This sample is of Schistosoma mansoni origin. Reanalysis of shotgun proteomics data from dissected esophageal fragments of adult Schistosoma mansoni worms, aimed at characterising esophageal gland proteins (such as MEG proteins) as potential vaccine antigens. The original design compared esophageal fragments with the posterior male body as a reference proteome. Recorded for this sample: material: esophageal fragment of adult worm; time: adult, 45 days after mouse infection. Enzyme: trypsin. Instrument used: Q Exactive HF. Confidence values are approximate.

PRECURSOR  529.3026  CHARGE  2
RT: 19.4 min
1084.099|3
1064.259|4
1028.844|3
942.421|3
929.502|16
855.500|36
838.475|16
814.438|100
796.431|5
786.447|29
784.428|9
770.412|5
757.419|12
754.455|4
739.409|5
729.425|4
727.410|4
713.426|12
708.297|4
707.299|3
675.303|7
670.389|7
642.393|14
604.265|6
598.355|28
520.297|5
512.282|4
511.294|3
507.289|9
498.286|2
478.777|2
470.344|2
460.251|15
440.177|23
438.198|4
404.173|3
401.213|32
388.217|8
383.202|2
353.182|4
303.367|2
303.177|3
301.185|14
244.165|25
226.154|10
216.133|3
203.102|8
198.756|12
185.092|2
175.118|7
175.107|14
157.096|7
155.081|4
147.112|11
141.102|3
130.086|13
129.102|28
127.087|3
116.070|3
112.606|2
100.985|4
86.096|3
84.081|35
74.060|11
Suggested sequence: TTTRPLSGPK
Confidence: very high
Error: -2.0 ppm; Bonds covered: 8 of 9; From protein: Erythrocyte membrane protein, putative (A0A5K4F7L8); Position in protein: 617-626; Organism: Schistosoma mansoni; Order not fixed by the main ion series: P5-L6
Peak assignments: 147.11 y1 | 244.17 y2 | 301.19 y3 | 388.22 y4 | 598.36 y6 | 754.46 y7 | 855.50 y8 | 478.78 y9 2+ | 203.10 b2 | 460.25 b4 | 670.39 b6 | 757.42 b7 | 814.44 b8 | 129.10 y1-H2O | 130.09 y1-NH3 | 226.15 y2-H2O | 838.48 y8-NH3 | 185.09 b2-H2O | 739.41 b7-H2O | 796.43 b8-H2O | 74.06 a1 | 175.11 a2 | 642.39 a6 | 729.43 a7 | 786.45 a8 | 520.30 precursor-H2O 2+ | 127.09 internal GP-CO | 155.08 internal GP | 84.08 imm. K-NH3 | 86.10 imm. L/I